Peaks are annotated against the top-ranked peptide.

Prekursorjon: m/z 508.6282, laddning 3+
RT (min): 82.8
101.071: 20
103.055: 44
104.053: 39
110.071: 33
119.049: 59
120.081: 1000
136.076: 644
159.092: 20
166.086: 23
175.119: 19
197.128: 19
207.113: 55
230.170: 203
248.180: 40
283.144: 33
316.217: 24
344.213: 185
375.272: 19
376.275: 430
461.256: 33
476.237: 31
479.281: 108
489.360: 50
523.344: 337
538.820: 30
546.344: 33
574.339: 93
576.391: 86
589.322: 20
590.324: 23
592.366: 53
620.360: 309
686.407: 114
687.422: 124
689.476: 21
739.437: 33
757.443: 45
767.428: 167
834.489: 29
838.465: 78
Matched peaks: [(120.081, "F immonium"), (136.076, "Y immonium"), (230.170, "whole tag"), (316.217, "a1"), (344.213, "b1"), (376.275, "y1"), (479.281, "a2"), (523.344, "y2"), (592.366, "a3"), (620.360, "b3"), (686.407, "y3"), (739.437, "y4-H2O"), (757.443, "y4"), (767.428, "b4"), (838.465, "b5")]
Ranking:
#1 (+229.16)-NYLFAYFK(+229.16) | 99%
Precursor error: +2.5 ppm; Source protein: Leukotriene A(4) hydrolase (LTA4H, A0A669BD80); Residues: 451-458; Neutral mass: 1522.863 Da

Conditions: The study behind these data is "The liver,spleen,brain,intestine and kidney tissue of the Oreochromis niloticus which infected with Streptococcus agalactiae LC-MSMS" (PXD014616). The material is from Oreochromis niloticus niloticus. Recorded for this sample: fraction: 10. The digestion used trypsin. These are HCD spectra acquired on Q Exactive.